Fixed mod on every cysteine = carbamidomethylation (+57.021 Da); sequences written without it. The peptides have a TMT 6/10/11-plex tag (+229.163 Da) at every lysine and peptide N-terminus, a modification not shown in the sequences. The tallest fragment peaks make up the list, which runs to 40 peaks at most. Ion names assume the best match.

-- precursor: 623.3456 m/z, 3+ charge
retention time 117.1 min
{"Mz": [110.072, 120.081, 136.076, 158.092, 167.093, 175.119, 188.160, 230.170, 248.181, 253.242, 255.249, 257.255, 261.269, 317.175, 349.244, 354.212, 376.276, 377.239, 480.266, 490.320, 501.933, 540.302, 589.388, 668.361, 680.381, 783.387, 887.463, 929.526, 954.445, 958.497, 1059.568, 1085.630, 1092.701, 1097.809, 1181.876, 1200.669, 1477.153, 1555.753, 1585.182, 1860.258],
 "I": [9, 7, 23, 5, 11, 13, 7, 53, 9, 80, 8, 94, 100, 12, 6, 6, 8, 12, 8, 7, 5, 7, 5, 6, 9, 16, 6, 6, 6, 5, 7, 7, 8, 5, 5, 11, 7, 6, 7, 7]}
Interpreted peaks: 175.119 (y1 +R), 1200.669 (y8), 377.239 (b1 +F), 540.302 (b2 +Y), 668.361 (b3 +Q), 783.387 (b4 +N(deam)), 954.445 (b6 +GN), 158.092 (y1-NH3), 354.212 (y3-NH3), 349.244 (a1), 120.081 (Imm-F), 136.076 (Imm-Y), 230.170 (tag ion)
Peptide: FYQN(deam)GNWKPVR
Estimated probability: 0.99
Next best: nothing close
Calculated monoisotopic mass: 1867.0146 Da; Explained intensity: 28%; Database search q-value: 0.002; Protein: TLDc domain-containing protein (MGAL_10B052933, A0A8B6FSU5)

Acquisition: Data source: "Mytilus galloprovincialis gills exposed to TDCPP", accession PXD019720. The specimen is from Mytilus galloprovincialis. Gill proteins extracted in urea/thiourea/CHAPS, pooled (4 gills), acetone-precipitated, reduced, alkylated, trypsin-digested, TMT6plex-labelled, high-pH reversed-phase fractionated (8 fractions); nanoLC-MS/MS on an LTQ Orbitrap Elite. Conditions of this sample: run type: fraction series; material: gills; mixed conditions: control, solvent control (acetone) and TDCPP 10 µg/L at 7 and 28 days; extract: high pH reversed-phase peptide fraction; fraction: fraction 7. The enzyme used for digestion was trypsin. Which instrument? LTQ Orbitrap Elite.